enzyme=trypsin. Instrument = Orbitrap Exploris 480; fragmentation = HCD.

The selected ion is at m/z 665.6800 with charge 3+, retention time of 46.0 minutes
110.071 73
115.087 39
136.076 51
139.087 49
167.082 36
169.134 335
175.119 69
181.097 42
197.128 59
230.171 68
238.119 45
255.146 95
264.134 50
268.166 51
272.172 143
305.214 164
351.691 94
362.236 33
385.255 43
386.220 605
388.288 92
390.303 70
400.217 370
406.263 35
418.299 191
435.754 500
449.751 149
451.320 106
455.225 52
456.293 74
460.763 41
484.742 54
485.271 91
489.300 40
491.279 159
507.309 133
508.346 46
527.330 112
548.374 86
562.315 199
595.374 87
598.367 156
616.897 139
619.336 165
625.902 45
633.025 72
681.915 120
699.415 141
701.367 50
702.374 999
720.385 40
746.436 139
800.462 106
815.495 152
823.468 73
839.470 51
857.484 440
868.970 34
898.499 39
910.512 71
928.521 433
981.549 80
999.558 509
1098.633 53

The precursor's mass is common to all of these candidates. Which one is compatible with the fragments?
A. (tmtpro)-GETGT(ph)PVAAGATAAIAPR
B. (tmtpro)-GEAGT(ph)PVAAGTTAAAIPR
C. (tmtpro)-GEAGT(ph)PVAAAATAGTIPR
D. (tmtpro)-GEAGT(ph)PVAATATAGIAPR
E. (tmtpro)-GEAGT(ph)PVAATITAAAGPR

(tmtpro)-GEAGT(ph)PVAAGTTAAAIPR, candidate B.

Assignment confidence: near certain
Peak annotations:
int PV-CO 169.134
y1 175.119
int PV 197.128
y2-NH3 255.146
int PVA 268.166
y2 272.172
intact tag 305.214
b1 362.236
y3 385.255
y4 456.293
b2 491.279
y5 527.330
b3 562.315
y6 598.367
b4 619.336
parent-H3PO4+++ 633.025
y7 699.415
b5-H3PO4 702.374
y8 800.462
y9-H2O 839.470
y9 857.484
b7-H3PO4 898.499
y10-H2O 910.512
y10 928.521
y11-H2O 981.549
y11 999.558
y12 1098.633